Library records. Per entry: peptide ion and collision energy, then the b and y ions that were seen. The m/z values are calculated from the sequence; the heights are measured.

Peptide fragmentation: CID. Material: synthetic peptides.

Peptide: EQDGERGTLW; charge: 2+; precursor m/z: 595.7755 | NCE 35
205.097 : 100.0 <y1>
258.108 : 8.6 <b2>
316.679 : 11.4 <y5^2>
318.181 : 60.0 <y2>
358.154 : 2.9 <b6^2>
381.201 : 2.9 <y6^2>
419.229 : 11.4 <y3>
467.225 : 8.6 <y8^2>
476.250 : 45.7 <y4>
493.731 : 34.3 <b9^2>
531.254 : 11.4 <y9^2>
559.199 : 5.7 <b5>
632.352 : 31.4 <y5>
715.301 : 8.6 <b6>
761.394 : 2.9 <y6>
772.322 : 5.7 <b7>
818.416 : 14.3 <y7>
873.370 : 17.1 <b8>
933.442 : 37.1 <y8>
986.454 : 71.4 <b9>

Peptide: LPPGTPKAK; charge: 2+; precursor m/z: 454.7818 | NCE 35
211.144 : 25.0 <b2>
349.713 : 20.0 <y7^2>
398.240 : 58.0 <y8^2>
443.298 : 4.0 <y4>
601.367 : 3.0 <y6>
698.420 : 100.0 <y7>

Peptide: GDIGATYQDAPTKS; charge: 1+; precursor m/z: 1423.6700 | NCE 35
432.245 : 4.0 <y4>
503.282 : 14.0 <y5>
515.246 : 1.0 <b6>
618.309 : 7.0 <y6>
678.309 : 2.0 <b7>
746.368 : 5.0 <y7>
806.368 : 3.0 <b8>
909.431 : 9.0 <y8>
921.395 : 7.0 <b9>
992.432 : 16.0 <b10>
1010.479 : 9.0 <y9>
1081.516 : 3.0 <y10>
1138.537 : 9.0 <y11>
1190.532 : 2.0 <b12>
1251.622 : 100.0 <y12>
1318.627 : 7.0 <b13>

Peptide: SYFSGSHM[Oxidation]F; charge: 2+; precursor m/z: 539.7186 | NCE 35
166.086 : 2.0 <y1>
251.103 : 41.0 <b2>
313.122 : 5.0 <y2>
398.171 : 19.0 <b3>
414.671 : 26.0 <y7^2>
450.181 : 7.0 <y3>
457.179 : 7.0 <b8^2>
485.203 : 12.0 <b4>
496.203 : 5.0 <y8^2>
594.234 : 29.0 <y5>
629.257 : 2.0 <b6>
681.266 : 56.0 <y6>
766.315 : 2.0 <b7>
828.334 : 100.0 <y7>
913.351 : 4.0 <b8>

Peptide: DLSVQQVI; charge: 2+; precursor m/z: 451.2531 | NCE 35
132.102 : 9.6 <y1>
229.118 : 13.5 <b2>
359.229 : 7.7 <y3>
415.219 : 23.1 <b4>
487.287 : 23.1 <y4>
543.277 : 11.5 <b5>
673.388 : 7.7 <y6>
770.404 : 100.0 <b7>

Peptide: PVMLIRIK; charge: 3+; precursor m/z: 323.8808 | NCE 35
147.113 : 3.0 <y1>
197.128 : 13.0 <b2>
260.197 : 2.0 <y2>
265.195 : 3.0 <y4^2>
328.169 : 2.0 <b3>
355.723 : 21.0 <b6^2>
387.257 : 100.0 <y6^2>
412.265 : 6.0 <b7^2>
416.298 : 9.0 <y3>
436.791 : 62.0 <y7^2>
441.253 : 6.0 <b4>
529.382 : 21.0 <y4>
642.466 : 14.0 <y5>

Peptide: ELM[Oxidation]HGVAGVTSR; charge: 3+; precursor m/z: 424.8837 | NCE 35
175.119 : 2.0 <y1>
182.103 : 6.0 <y3^2>
231.637 : 12.0 <y4^2>
260.148 : 25.0 <y5^2>
262.151 : 18.0 <y2>
292.628 : 1.0 <b5^2>
295.666 : 49.0 <y6^2>
342.163 : 7.0 <b6^2>
345.201 : 2.0 <y7^2>
363.199 : 100.0 <y3>
373.711 : 2.0 <y8^2>
377.681 : 13.0 <b7^2>
406.192 : 10.0 <b8^2>
442.241 : 8.0 <y9^2>
455.726 : 12.0 <b9^2>
462.267 : 17.0 <y4>
506.250 : 5.0 <b10^2>
515.759 : 8.0 <y10^2>
519.289 : 69.0 <y5>
572.301 : 2.0 <y11^2>
590.326 : 32.0 <y6>
683.318 : 4.0 <b6>
754.355 : 3.0 <b7>
811.377 : 2.0 <b8>

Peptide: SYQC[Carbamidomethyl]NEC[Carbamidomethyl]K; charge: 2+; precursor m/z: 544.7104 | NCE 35
251.103 : 23.0 <b2>
307.143 : 21.0 <y2>
379.161 : 9.0 <b3>
419.663 : 100.0 <y6^2>
436.186 : 6.0 <y3>
501.194 : 13.0 <y7^2>
539.192 : 8.0 <b4>
550.229 : 3.0 <y4>
653.235 : 3.0 <b5>
710.260 : 67.0 <y5>
782.277 : 7.0 <b6>
838.318 : 89.0 <y6>
942.308 : 9.0 <b7>

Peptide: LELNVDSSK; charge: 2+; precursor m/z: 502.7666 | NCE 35
147.113 : 2.0 <y1>
234.145 : 16.0 <y2>
243.134 : 15.0 <b2>
325.161 : 13.0 <y6^2>
356.218 : 8.0 <b3>
381.703 : 63.0 <y7^2>
470.261 : 2.0 <b4>
649.315 : 100.0 <y6>
762.399 : 26.0 <y7>
771.388 : 1.0 <b7>
858.420 : 2.0 <b8>

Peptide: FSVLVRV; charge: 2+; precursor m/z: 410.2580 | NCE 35
235.108 : 47.0 <b2>
274.187 : 13.0 <y2>
293.208 : 12.0 <y5^2>
334.176 : 11.0 <b3>
351.719 : 32.0 <b6^2>
373.256 : 50.0 <y3>
447.260 : 17.0 <b4>
486.340 : 82.0 <y4>
546.329 : 4.0 <b5>
585.408 : 100.0 <y5>
672.440 : 15.0 <y6>
702.430 : 11.0 <b6>

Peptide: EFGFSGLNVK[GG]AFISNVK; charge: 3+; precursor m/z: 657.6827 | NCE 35
246.181 : 2.0 <y2>
277.118 : 3.0 <b2>
354.208 : 7.0 <y6^2>
360.224 : 18.0 <y3>
389.727 : 5.0 <y7^2>
447.256 : 42.0 <y4>
481.208 : 2.0 <b4>
510.795 : 46.0 <y8^2>
560.340 : 88.0 <y5>
568.240 : 3.0 <b5>
597.301 : 2.0 <b10^2>
617.351 : 20.0 <y10^2>
632.820 : 8.0 <b11^2>
673.893 : 5.0 <y11^2>
702.404 : 43.0 <y12^2>
706.354 : 2.0 <b12^2>
707.409 : 62.0 <y6>
738.346 : 3.0 <b7>
745.920 : 100.0 <y13^2>
762.896 : 1.0 <b13^2>
778.446 : 67.0 <y7>
806.412 : 2.0 <b14^2>
819.454 : 12.0 <y14^2>
847.965 : 38.0 <y15^2>
852.389 : 1.0 <b8>
951.457 : 5.0 <b9>
1020.584 : 1.0 <y8>

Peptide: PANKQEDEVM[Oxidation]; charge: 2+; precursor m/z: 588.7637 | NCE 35
166.053 : 4.2 <y1>
169.097 : 2.8 <b2>
265.122 : 15.5 <y2>
283.140 : 5.6 <b3>
392.185 : 2.8 <b7^2>
394.164 : 4.2 <y3>
411.235 : 9.9 <b4>
447.697 : 4.2 <y7^2>
456.707 : 12.7 <b8^2>
504.719 : 2.8 <y8^2>
506.241 : 36.6 <b9^2>
509.191 : 16.9 <y4>
539.294 : 21.1 <b5>
540.237 : 29.6 <y9^2>
638.234 : 2.8 <y5>
668.336 : 16.9 <b6>
766.292 : 11.3 <y6>
783.363 : 23.9 <b7>
894.387 : 8.5 <y7>
912.406 : 42.3 <b8>
1008.430 : 18.3 <y8>
1011.474 : 100.0 <b9>
1079.467 : 2.8 <y9>

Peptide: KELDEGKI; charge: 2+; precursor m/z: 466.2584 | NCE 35
258.145 : 7.1 <b2>
260.197 : 7.1 <y2>
317.218 : 53.6 <y3>
336.664 : 3.6 <b6^2>
371.229 : 32.2 <b3>
400.711 : 42.8 <b7^2>
402.211 : 32.2 <y7^2>
446.261 : 100.0 <y4>
486.256 : 96.4 <b4>
561.288 : 14.3 <y5>
615.298 : 50.0 <b5>
672.320 : 60.7 <b6>
674.372 : 50.0 <y6>
800.415 : 64.3 <b7>
803.415 : 85.7 <y7>

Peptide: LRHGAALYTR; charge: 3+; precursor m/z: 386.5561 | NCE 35
175.119 : 3.0 <y1>
204.129 : 3.0 <b3^2>
220.119 : 6.0 <y3^2>
232.640 : 14.0 <b4^2>
268.159 : 50.0 <b5^2>
270.192 : 3.0 <b2>
276.167 : 29.0 <y2>
276.661 : 7.0 <y4^2>
303.677 : 54.0 <b6^2>
312.179 : 5.0 <y5^2>
347.698 : 3.0 <y6^2>
360.219 : 78.0 <b7^2>
376.208 : 2.0 <y7^2>
407.251 : 7.0 <b3>
439.230 : 100.0 <y3>
441.751 : 11.0 <b8^2>
444.738 : 6.0 <y8^2>
464.273 : 6.0 <b4>
492.275 : 2.0 <b9^2>
522.789 : 3.0 <y9^2>
535.310 : 15.0 <b5>
552.314 : 34.0 <y4>
606.347 : 33.0 <b6>
623.351 : 28.0 <y5>
694.388 : 2.0 <y6>
719.431 : 5.0 <b7>
751.410 : 2.0 <y7>